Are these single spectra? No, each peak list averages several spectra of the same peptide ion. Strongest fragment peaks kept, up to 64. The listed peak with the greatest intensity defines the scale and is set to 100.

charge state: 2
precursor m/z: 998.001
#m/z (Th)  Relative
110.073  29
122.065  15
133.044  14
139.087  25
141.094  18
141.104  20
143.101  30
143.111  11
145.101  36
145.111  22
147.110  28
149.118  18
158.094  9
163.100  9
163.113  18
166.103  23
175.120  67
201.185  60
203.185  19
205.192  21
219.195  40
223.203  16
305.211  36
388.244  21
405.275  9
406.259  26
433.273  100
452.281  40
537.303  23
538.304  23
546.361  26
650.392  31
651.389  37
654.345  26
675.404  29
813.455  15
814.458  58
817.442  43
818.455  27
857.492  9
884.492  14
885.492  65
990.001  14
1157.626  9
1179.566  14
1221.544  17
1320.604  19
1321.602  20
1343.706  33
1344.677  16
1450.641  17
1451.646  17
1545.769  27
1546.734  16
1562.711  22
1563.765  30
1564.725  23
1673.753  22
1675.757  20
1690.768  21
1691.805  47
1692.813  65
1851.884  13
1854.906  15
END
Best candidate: (itraq8)-QLEVC(cam)EDIC(cam)QQIR, high
Calculated monoisotopic mass: 1993.9868 Da; Source protein: Phospho-2-dehydro-3-deoxyheptonate aldolase, Trp-sensitive (aroH, P00887); Protein positions: 277-289; Taxon: Escherichia coli
Fragment assignments: 133.04: C(cam) immonium; 158.09: y1-NH3; 175.12: y1; 305.21: intact tag; 405.28: a1; 433.27: b1; 546.36: b2; 675.40: b3; 817.44: y6; 818.46: y6+i; 1221.54: y9; 1320.60: y10; 1321.60: y10+i; 1562.71: y12; 1690.77: b11-NH3

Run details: Sample species: Escherichia coli. The peptide ions were fragmented by HCD.